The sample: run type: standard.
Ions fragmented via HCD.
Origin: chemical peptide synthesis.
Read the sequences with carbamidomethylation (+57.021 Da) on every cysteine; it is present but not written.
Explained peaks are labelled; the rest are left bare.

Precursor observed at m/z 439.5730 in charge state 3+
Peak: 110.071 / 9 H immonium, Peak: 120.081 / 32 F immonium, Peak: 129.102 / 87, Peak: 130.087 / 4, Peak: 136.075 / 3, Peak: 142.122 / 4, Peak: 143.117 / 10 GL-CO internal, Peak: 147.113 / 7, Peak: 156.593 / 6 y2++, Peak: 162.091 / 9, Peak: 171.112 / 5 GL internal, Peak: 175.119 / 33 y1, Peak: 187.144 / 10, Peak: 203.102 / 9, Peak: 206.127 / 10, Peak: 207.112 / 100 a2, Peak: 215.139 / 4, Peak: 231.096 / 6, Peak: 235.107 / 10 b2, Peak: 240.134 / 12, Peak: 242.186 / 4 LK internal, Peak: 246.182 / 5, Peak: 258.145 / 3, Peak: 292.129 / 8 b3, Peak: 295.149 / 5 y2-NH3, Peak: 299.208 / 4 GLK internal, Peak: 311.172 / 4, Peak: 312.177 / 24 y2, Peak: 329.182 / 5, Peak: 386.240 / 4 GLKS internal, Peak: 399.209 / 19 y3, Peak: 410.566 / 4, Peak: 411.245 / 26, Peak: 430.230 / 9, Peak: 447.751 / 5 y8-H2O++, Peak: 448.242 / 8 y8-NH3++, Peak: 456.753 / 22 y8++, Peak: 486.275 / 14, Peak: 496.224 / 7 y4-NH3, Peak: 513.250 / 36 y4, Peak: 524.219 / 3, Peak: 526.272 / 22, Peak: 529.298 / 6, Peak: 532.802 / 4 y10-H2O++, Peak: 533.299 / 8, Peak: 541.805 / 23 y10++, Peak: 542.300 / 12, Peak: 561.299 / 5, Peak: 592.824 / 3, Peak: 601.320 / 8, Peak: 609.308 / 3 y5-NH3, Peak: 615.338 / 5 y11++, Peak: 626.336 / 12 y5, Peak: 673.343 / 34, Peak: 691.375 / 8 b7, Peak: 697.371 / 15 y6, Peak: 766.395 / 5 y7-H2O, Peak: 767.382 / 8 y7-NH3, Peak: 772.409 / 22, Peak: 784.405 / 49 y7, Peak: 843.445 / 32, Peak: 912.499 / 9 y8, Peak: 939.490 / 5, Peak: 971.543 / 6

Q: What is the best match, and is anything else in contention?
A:
  SFGLKSALNSHR 99%